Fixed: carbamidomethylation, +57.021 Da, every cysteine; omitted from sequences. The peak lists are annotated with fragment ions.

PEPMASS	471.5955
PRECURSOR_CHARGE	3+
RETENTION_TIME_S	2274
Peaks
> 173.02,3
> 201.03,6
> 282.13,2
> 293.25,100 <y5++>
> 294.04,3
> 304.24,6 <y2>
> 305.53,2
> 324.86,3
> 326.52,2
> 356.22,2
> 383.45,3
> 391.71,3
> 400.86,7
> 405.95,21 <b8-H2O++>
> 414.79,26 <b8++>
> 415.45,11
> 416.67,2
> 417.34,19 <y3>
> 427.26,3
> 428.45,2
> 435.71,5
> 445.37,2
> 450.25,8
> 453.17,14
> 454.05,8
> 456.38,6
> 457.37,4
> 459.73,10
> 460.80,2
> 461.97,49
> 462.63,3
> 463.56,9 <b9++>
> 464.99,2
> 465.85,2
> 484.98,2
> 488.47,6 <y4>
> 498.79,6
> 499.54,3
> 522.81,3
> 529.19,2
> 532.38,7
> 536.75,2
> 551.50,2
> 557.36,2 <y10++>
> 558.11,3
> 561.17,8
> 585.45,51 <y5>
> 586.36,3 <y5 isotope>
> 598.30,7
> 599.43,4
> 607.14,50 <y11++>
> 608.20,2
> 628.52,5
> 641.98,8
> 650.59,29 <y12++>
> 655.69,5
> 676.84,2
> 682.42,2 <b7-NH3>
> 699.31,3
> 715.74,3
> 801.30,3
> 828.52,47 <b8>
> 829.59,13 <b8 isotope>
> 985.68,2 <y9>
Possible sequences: {"ISVKPSSEPAIER": "99%"}
Monoisotopic mass: 1411.7671 Da | Explained intensity: 61% | Cleavages seen: 8 of 12 | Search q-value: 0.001 | Measured neutral mass: 1411.765 Da | Peptide ends: one end was not made by the enzyme

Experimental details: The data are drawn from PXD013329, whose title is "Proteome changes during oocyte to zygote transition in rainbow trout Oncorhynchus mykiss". Species sampled: Oncorhynchus mykiss. Eggs bead-pulverized in 1% SDS; 100 µg protein run briefly into SDS-PAGE, lanes cut, reduced, alkylated, trypsin in-gel digested; nanoLC C18 60 min gradient, Orbitrap top-4 data-dependent acquisition. Digestion enzyme: trypsin. Instrument: LTQ Orbitrap Elite, CID. The fragment scans are low resolution (about ±0.5 m/z).